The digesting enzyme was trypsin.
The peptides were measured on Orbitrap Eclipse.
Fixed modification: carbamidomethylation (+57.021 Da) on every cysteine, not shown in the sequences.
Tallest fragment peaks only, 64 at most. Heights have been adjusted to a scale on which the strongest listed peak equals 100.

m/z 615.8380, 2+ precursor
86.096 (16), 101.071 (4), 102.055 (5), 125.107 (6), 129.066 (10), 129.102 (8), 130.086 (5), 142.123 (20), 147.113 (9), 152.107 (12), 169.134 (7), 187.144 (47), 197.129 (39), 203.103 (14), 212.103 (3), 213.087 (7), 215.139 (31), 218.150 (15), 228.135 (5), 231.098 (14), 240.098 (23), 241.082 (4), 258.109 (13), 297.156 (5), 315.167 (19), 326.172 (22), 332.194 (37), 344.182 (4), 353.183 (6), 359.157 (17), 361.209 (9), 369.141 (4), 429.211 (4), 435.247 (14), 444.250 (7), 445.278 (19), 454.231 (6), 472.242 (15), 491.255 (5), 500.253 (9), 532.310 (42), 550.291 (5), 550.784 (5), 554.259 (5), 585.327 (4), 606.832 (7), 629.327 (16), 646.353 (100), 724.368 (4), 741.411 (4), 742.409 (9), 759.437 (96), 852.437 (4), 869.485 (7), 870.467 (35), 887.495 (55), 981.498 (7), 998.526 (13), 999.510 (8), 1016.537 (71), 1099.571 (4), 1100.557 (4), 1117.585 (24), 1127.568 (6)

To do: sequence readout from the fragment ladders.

The 2+ precursor ion, m/z 615.8380, has neutral mass 1229.661 Da.

Take water plus a proton (19.018) as the start and read the y series from the C-terminus:
y1 147.113: +128.095 = K
y2 218.150: +71.037 = A
y3 332.194: +114.044 = N
y4 445.278: +113.084 = L/I
y5 532.310: +87.032 = S
y6 646.353: +114.043 = N
y7 759.437: +113.084 = L/I
y8 887.495: +128.058 = Q
y9 1016.537: +129.042 = E
y10 1117.585: +101.048 = T
Delta (MH+ - last y): 113.08 = L/I

b fragments, read from the N-terminus, starting with one proton (1.007):
b2 215.139: +214.132 = possibly L/I + T
b3 344.182: +129.043 = E
b4 472.242: +128.060 = Q
b5 585.327: +113.085 = L/I

So the match is LTEQLNSLNAK, and its mass works out to 1229.662 Da. The ladders do not distinguish L from I.

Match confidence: almost certain
Matched peaks:
* 86.096 = imm. L/I
* 101.071 = imm. Q
* 102.055 = imm. E
* 129.102 = y1-H2O
* 130.086 = y1-NH3
* 147.113 = y1
* 187.144 = a2
* 197.129 = b2-H2O
* 203.103 = TE-CO internal
* 213.087 = TE-H2O internal
* 215.139 = b2
* 218.150 = y2
* 228.135 = LN internal
* 231.098 = TE internal
* 240.098 = EQ-H2O internal
* 258.109 = EQ internal
* 315.167 = y3-NH3
* 326.172 = b3-H2O
* 332.194 = y3
* 344.182 = b3
* 359.157 = TEQ internal
* 429.211 = NSLN internal
* 435.247 = y8-H2O++
* 444.250 = y8++
* 445.278 = y4
* 454.231 = b4-H2O
* 472.242 = b4
* 532.310 = y5
* 550.291 = y10-H2O++
* 550.784 = y10-NH3++
* 585.327 = b5
* 606.832 = prec-H2O++
* 629.327 = y6-NH3
* 646.353 = y6
* 742.409 = y7-NH3
* 759.437 = y7
* 869.485 = y8-H2O
* 870.467 = y8-NH3
* 887.495 = y8
* 998.526 = y9-H2O
* 999.510 = y9-NH3
* 1016.537 = y9
* 1099.571 = y10-H2O
* 1100.557 = y10-NH3
* 1117.585 = y10